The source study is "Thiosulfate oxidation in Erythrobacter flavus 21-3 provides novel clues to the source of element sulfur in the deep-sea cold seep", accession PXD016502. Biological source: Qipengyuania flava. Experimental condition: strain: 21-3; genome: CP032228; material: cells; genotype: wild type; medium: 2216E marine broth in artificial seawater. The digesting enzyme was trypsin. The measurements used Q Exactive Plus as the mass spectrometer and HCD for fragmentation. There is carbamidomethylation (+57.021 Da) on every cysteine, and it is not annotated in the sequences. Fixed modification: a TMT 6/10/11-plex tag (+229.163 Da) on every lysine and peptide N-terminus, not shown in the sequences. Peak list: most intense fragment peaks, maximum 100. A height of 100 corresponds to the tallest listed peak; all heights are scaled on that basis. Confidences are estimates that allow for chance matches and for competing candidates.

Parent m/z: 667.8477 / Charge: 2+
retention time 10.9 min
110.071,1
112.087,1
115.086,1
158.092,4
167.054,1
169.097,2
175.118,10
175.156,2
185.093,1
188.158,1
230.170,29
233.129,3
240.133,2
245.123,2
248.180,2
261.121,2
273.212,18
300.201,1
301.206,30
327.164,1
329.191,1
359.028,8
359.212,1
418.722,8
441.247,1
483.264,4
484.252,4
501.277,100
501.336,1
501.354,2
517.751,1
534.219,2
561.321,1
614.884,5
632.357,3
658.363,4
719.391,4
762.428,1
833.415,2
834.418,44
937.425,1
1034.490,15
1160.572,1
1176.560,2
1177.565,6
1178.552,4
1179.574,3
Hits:
1. APYASDPAASR | 0.99
Modified residues: only the fixed ones
Chemical formula: C55[13C]4H92N15[15N]O19
Mass error: -1.6 ppm
Bond coverage: 7 of 10
Neutral mass: 1333.681 Da
Order not fixed by the main ion series: P7-S10
Peak identities:
175.118 → y1
501.277 → y5
937.425 → y9
1034.490 → y10
517.751 → y10^2+
301.206 → b1
561.321 → b3
632.357 → b4
719.391 → b5
834.418 → b6
1160.572 → b10
158.092 → y1-17
245.123 → y2-17
483.264 → y5-18
484.252 → y5-17
273.212 → a1
169.097 → internal-PA
233.129 → internal-PY-28
240.133 → internal-PAA
261.121 → internal-PY
327.164 → internal-PAAS
534.219 → internal-PYASD
112.087 → immonium R-17
230.170 → whole tag